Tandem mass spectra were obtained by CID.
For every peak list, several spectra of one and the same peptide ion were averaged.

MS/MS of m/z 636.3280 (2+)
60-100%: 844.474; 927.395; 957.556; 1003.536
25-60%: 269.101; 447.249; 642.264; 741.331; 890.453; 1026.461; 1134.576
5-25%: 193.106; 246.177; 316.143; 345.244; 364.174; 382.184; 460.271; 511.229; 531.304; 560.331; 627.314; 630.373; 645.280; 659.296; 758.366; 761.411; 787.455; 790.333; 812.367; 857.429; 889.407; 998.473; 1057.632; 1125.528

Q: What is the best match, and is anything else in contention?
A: HMLEMVADVVK 99%

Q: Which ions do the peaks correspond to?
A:
* 246.177 = y2
* 269.101 = b2
* 345.244 = y3
* 364.174 = b3-H2O
* 382.184 = b3
* 460.271 = y4
* 511.229 = b4
* 531.304 = y5
* 627.314 = parent-H2O(2+)
* 630.373 = y6
* 642.264 = b5
* 741.331 = b6
* 761.411 = y7
* 812.367 = b7
* 890.453 = y8
* 927.395 = b8
* 998.473 = a9
* 1003.536 = y9
* 1026.461 = b9
* 1125.528 = b10
* 1134.576 = y10

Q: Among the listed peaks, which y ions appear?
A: y2, y3, y4, y5, y6, y7, y8, y9 and y10.